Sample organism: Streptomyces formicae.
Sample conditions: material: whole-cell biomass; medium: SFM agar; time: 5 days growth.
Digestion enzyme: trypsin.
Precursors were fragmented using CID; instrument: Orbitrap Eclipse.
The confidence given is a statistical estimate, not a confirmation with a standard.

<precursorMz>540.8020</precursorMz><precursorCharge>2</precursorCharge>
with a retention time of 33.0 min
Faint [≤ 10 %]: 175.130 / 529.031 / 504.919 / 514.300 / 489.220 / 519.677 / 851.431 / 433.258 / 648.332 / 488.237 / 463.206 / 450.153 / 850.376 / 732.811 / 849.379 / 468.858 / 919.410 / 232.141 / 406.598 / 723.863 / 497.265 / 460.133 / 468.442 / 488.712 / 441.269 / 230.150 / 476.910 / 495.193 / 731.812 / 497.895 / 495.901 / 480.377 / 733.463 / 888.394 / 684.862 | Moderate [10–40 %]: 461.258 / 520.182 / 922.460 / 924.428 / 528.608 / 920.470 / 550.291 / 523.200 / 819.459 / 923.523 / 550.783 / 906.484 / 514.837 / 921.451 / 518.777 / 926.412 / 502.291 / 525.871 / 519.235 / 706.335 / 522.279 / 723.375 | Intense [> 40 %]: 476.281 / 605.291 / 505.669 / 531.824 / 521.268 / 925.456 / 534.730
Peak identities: {"y4+": 476.281, "y6+ +GD": 648.332, "b5+": 819.459, "b6+ +S": 906.484}
Best hit: [+304.2071]-QGDTLSR (0.90)
Mods: a TMTpro tag on the N-terminus
Formula: C38[13C]7H78N12[15N]2O16
Precursor error: -0.1 ppm
Cleavages seen: 4 of 6
Protein's organism: Streptomyces formicae
Measured neutral mass: 1079.589 Da
Order not fixed by the main ion series: G2-D3, T4-L5